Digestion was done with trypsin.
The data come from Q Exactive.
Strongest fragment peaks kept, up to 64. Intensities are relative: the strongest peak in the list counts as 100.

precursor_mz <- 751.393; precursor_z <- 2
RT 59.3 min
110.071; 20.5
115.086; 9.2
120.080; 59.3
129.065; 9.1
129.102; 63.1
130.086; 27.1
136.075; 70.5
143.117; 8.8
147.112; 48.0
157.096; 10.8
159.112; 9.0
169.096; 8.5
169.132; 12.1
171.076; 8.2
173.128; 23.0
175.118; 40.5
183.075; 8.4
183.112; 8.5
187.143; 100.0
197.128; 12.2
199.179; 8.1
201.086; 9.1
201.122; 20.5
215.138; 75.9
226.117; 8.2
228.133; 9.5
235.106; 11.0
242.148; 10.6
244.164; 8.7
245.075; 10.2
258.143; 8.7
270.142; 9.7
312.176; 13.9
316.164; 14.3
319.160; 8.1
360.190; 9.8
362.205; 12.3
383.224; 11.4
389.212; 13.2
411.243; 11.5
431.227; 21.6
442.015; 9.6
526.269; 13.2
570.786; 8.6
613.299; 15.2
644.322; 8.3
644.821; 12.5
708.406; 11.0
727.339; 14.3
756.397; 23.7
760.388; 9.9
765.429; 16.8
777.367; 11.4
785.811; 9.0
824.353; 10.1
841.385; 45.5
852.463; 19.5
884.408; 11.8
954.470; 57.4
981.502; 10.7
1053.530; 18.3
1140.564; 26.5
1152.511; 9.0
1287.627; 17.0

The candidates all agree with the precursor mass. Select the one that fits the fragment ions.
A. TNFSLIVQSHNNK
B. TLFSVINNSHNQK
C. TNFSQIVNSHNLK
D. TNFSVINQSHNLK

The answer is TLFSVINNSHNQK, option B. Matched b and y ions stand at 2 for A, 14 for B, 1 for C and 1 for D.

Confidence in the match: 99%
Annotated peaks: 187.143 [a2]; 215.138 [b2]; 129.102 [y1-H2O]; 120.080 [Imm-F]; 954.470 [y8]; 147.112 [y1]; 841.385 [y7]; 130.086 [y1-NH3]; 1140.564 [y10]; 431.227 [b4-H2O]; 110.071 [Imm-H]; 1053.530 [y9]; 1287.627 [y11]; 613.299 [y5]; 727.339 [y6]; 526.269 [y4]; 389.212 [y3]; 644.821 [y11²⁺ isotope]; 362.205 [b3]; 197.128 [b2-H2O]; 235.106 [FS internal]; 824.353 [y7-NH3]; 228.133 [IN internal]; 258.143 [y2-NH3]; 570.786 [y10²⁺]; 644.322 [y11²⁺]